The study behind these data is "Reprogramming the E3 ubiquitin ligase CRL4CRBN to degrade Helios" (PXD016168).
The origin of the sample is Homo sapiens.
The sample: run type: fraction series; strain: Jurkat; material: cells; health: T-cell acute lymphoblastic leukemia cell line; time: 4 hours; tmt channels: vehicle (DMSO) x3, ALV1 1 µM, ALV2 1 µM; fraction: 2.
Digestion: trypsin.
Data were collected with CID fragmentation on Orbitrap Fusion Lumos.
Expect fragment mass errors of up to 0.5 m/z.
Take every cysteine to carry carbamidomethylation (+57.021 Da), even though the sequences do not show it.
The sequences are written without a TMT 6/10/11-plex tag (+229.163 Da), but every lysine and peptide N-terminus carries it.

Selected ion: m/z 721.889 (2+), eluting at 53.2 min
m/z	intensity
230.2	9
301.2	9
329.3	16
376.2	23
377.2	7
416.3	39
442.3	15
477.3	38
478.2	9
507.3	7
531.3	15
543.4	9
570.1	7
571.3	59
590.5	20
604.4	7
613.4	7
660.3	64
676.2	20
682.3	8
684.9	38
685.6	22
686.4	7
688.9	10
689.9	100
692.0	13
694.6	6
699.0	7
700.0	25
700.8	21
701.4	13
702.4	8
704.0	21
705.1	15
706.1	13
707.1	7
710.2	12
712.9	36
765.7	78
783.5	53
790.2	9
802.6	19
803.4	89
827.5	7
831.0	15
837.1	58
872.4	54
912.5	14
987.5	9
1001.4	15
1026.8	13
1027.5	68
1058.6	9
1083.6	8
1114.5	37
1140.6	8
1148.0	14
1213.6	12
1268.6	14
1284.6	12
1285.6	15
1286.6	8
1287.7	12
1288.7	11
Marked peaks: 416.3 = y3 +LQR, 531.3 = y4 +D, 660.3 = y5 +E, 872.4 = y7 +PD, 1001.4 = y8 +E, 1114.5 = y9 +L, 329.3 = b1 +V, 442.3 = b2 +L, 571.3 = b3 +E, 783.5 = b5 +PD, 912.5 = b6 +E, 1027.5 = b7 +D, 1140.6 = b8 +L, 1268.6 = b9 +Q, 301.2 = a1, 543.4 = a3, 712.9 = prec-H2O++
Leading candidate: VLEPDEDLQR
Confidence in the match: very strong
PTMs: only the fixed ones
Formula: C59[13C]4H104N15[15N]O22
Calculated monoisotopic mass: 1441.7616 Da
Intensity explained: 37%
Source protein: Splicing factor Cactin (CACTIN, Q8WUQ7)
Order taken from the database: P4-D5